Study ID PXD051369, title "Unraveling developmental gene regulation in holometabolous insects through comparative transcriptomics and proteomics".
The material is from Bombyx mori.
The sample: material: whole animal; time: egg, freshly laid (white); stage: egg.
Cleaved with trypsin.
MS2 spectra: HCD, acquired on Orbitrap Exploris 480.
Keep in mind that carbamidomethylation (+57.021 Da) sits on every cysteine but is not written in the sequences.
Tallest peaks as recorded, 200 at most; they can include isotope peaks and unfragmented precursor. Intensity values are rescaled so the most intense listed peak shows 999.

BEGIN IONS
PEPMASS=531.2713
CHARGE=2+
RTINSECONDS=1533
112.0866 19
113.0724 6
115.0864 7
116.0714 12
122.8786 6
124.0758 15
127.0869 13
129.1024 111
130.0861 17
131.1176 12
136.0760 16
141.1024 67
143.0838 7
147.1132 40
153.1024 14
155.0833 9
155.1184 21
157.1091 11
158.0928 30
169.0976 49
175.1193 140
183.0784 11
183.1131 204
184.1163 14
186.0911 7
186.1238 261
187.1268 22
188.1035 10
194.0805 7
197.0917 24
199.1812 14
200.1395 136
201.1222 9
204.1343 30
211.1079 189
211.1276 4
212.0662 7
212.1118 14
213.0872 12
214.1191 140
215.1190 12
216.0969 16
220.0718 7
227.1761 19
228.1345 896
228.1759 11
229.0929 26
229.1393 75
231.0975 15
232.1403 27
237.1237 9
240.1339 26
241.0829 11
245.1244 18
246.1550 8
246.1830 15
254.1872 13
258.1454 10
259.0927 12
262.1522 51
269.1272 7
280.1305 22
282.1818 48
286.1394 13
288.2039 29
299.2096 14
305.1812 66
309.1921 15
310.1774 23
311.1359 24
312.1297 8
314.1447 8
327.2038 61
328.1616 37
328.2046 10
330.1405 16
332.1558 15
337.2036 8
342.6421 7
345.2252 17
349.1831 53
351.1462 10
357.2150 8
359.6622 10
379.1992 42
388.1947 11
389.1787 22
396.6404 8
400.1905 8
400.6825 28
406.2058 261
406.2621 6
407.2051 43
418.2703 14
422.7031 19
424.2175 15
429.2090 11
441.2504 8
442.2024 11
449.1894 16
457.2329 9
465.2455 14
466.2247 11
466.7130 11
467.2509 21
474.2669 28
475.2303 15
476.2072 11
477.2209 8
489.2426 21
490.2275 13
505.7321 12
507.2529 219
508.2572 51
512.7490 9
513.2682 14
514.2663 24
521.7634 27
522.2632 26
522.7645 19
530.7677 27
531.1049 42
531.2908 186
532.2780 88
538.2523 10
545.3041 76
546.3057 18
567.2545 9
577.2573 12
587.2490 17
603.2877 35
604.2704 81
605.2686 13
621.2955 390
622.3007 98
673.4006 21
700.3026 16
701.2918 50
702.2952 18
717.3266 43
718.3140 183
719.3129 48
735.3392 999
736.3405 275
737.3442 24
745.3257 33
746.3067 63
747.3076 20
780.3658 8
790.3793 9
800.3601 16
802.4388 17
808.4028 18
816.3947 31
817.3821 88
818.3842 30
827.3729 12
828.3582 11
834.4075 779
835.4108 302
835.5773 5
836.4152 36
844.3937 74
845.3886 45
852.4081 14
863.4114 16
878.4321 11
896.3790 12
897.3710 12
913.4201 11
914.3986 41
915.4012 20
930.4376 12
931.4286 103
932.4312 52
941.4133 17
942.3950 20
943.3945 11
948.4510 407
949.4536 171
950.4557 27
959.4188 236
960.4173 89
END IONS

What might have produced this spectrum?
INVNNTGSSR, confident

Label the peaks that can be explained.
y7 (735.3392); b2 (228.1345); y8 (834.4075); y9 (948.4510); y6 (621.2955); y8 isotope (835.4108); y7 isotope (736.3405); internal-NV-CO (186.1238); y4 (406.2058); y5 (507.2529); b2-NH3 (211.1079); y7-NH3 (718.3140); y9 isotope (949.4536); y1 (175.1193); internal-NV (214.1191); a2 (200.1395); y9-NH3 (931.4286); y6 isotope (622.3007); y8-NH3 (817.3821); y6-NH3 (604.2704); b2 isotope (229.1393); b3 (327.2038); y3 (349.1831); y9-NH3 isotope (932.4312); y5 isotope (508.2572); y2 (262.1522); y7-NH3 isotope (719.3129); y7-H2O (717.3266); y4 isotope (407.2051); internal-NVN (328.1616); y8 2nd isotope (836.4152); y6-H2O (603.2877); y8-H2O (816.3947); y8-NH3 isotope (818.3842); y1-NH3 (158.0928); y9 2nd isotope (950.4557); internal-NN (229.0929); y7 2nd isotope (737.3442); b3-NH3 (310.1774); internal-NV-CO isotope (187.1268); y4-NH3 (389.1787); y5-H2O (489.2426); Imm-R-NH3 (112.0866); y2-NH3 (245.1244); internal-NT (216.0969); internal-NNT (330.1405); b4-NH3 (424.2175); b3-H2O (309.1921); y3-NH3 (332.1558); a3 (299.2096); b2-NH3 isotope (212.1118); y6-NH3 isotope (605.2686); y5-NH3 (490.2275); y9-H2O (930.4376); y4-H2O (388.1947); internal-VNNT (429.2090); y1-H2O (157.1091); internal-NVNN (442.2024); b3 isotope (328.2046); internal-NT-CO (188.1035); y7-NH3 2+ (359.6622); internal-NNT-H2O (312.1297); b4 (441.2504)